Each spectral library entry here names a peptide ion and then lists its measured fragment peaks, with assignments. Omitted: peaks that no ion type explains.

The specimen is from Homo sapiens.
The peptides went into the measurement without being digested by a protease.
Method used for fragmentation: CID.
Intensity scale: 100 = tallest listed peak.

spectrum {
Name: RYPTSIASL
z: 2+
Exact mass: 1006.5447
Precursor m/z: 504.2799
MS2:
159.076 2 "internal AS";
201.123 4 "y2-H2O+";
219.133 26 "y2+";
272.159 14 "y3-H2O+";
290.170 10 "y3+";
320.170 7 "b2+";
359.695 2 "b6++";
385.243 3 "y4-H2O+";
386.208 2 "b7-H2O++";
395.215 16 "b7++";
403.254 2 "y4+";
429.725 21 "b8-H2O++";
438.731 100 "b8++";
472.271 12 "y5-H2O+";
518.270 4 "b4+";
605.302 9 "b5+";
688.385 6 "y7+";
690.390 2 "a6+";
718.386 55 "b6+";
789.423 64 "b7+";
858.444 6 "b8-H2O+";
876.455 22 "b8+"
}
Confidence: near certain, 99%

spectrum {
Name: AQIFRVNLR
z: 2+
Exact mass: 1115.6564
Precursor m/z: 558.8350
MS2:
175.118 24 "y1+";
183.076 24 "b2-NH3+";
200.102 29 "b2+";
313.186 8 "b3+";
402.245 9 "y3+";
459.287 10 "y7++";
501.311 42 "y4+";
616.355 21 "b5+";
640.386 23 "y5-NH3+";
787.456 100 "y6-NH3+";
829.463 21 "b7+";
900.538 96 "y7-NH3+";
914.553 55 "a8+";
942.550 75 "b8+"
}
Confidence: near certain, 99%